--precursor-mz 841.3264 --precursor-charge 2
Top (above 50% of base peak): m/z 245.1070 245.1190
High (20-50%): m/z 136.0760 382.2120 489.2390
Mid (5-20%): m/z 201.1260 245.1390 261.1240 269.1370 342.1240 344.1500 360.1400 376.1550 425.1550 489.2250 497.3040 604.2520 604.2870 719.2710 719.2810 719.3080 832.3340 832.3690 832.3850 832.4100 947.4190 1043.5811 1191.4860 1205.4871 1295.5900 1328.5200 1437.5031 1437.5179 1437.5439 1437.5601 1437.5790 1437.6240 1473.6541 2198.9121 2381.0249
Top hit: DPYLDDIDDEMDPE (99%)
Modifications: none; Theoretical neutral mass: 1680.6349 Da; Error: +2.0 ppm; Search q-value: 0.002; From protein: Polyadenylate-binding protein-interacting protein 1 (PAIP1, Q9H074); Location: 448-461; Organism: Homo sapiens; Measured neutral mass: 1680.638 Da
Assigned peaks:
y2	245.1190
y3	360.1400
b3	376.1550
b4	489.2390
b5	604.2520
b6	719.2810
b7	832.3690
b8	947.4190
b10	1191.4860
b12	1437.5439
y3-H2O	342.1240
prec-H2O^2	832.3340
int. LDD	344.1500
imm. Y	136.0760

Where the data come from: The sample originates from Homo sapiens. The sample: run type: fraction series; strain: IHW09063; material: HLA-homozygous B lymphoblastoid cells; medium: RPMI with 15% fetal bovine serum and sodium pyruvate; extract: HLA-DQ-bound peptides (SPVL3 antibody affinity eluate); fraction: RP-HPLC fraction 22. Measurement was carried out with no protease digestion. Measured on TripleTOF 5600.